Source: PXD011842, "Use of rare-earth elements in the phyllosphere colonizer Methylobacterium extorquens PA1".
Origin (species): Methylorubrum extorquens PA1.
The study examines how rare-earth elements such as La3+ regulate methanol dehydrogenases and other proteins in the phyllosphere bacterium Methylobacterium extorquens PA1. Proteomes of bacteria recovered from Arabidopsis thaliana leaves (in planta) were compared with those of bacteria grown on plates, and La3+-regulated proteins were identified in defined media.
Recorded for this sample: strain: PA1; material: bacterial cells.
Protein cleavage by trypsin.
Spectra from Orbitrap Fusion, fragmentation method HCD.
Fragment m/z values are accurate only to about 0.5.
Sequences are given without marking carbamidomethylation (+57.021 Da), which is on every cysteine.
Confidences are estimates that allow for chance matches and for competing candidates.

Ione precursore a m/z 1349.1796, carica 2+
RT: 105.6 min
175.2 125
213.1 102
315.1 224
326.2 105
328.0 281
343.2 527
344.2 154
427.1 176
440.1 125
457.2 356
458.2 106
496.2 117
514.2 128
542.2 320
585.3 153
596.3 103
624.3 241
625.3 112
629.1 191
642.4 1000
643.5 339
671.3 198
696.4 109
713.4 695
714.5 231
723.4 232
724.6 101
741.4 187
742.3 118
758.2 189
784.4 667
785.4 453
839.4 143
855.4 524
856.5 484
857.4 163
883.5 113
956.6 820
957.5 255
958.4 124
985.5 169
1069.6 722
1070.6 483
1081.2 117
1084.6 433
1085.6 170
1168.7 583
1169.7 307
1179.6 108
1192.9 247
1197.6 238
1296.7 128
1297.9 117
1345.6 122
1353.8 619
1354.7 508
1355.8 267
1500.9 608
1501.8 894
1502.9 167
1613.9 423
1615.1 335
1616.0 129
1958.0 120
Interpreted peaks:
mz,ion
175.2,y1
315.1,b4
326.2,y3-NH3
343.2,y3
457.2,y4
458.2,y4 isotope
585.3,y5
624.3,b7-H2O
625.3,b7-H2O isotope
642.4,y6
643.5,y6 isotope
696.4,y7-NH3
713.4,y7
714.5,y7 isotope
723.4,b8-H2O
724.6,b8-H2O isotope
741.4,b8
784.4,y8
839.4,b9-NH3
855.4,y9
956.6,y10
957.5,y10 isotope
985.5,b10
1069.6,y11
1070.6,y11 isotope
1084.6,b11
1085.6,b11 isotope
1168.7,y12
1169.7,y12 isotope
1179.6,b12-H2O
1197.6,b12
1296.7,y13
1297.9,y13 isotope
1353.8,y14
1354.7,y14 isotope
1500.9,y15
1613.9,y16
1615.1,y16 isotope
Match: AGVSPDDVDEVIFGQVLTAAAGQNPAR
Match probability: 0.99
Elemental formula: C116H185N33O41
Error: +1.5 ppm
Intensity explained: 70%
Backbone bonds with an ion: 18 of 26
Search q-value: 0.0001
Precursor neutral mass: 2696.345 Da